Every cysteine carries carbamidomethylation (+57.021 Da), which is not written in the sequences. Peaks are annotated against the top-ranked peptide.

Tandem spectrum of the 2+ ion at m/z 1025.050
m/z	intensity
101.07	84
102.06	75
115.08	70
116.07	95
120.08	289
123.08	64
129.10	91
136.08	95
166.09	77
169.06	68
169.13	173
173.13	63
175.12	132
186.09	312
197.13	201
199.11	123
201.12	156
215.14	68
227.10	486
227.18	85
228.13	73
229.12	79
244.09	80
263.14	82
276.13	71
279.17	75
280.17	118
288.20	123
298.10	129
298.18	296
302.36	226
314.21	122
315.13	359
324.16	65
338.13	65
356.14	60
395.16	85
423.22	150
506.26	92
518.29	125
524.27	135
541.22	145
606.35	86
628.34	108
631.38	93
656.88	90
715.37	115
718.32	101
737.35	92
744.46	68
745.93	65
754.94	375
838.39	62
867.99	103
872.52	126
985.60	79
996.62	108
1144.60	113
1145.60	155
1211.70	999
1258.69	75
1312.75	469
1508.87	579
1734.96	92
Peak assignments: y1 +R (175.12), y2 +I (288.20), y4 +TE (518.29), y5 +L (631.38), y6 +L (744.46), y7 +Q (872.52), y8 +I (985.60), y10 +PE (1211.70), y10^2 (606.35), y11 +T (1312.75), y11^2 (656.88), y13 +PV (1508.87), y13^2 (754.94), y15 +PE (1734.96), y15^2 (867.99), b2 +AN (186.09), b3 +E (315.13), b5 +PE (541.22), b7 +PV (737.35), b8 +T (838.39), y13-18^2 (745.93), b2-17 (169.06), b3-17 (298.10), b4-17 (395.16), int. PV-28 (169.13), int. VT-28 (173.13), int. PV (197.13), int. TP (199.11), int. VT (201.12), int. LT (215.14), int. EP (227.10), int. LL (227.18), int. NE (244.09), int. PVT-18 (280.17), int. PVT (298.18), int. PEP (324.16), int. EPE-18 (338.13), int. EPE (356.14), int. PEPV (423.22), int. PEPVT (524.27), Imm-Q (101.07), Imm-E (102.06)
Best candidate: ANEPEPVTPEIQLLTEIR
Certainty: firm, 99%
Modified residues: none
Theoretical neutral mass: 2048.0790 Da
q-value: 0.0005
Protein match: Large-conductance mechanosensitive channel (mscL, Q5ZSH7)
Location: 100-117
Organism: Legionella pneumophila
Residues the ladder does not order: A1-N2, P4-E5, P6-V7, P9-E10, T15-E16

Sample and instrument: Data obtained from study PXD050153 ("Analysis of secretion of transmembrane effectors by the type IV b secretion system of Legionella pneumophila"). Sample: Legionella pneumophila. The proteins were cleaved with trypsin. Spectra were recorded on Q Exactive using HCD fragmentation.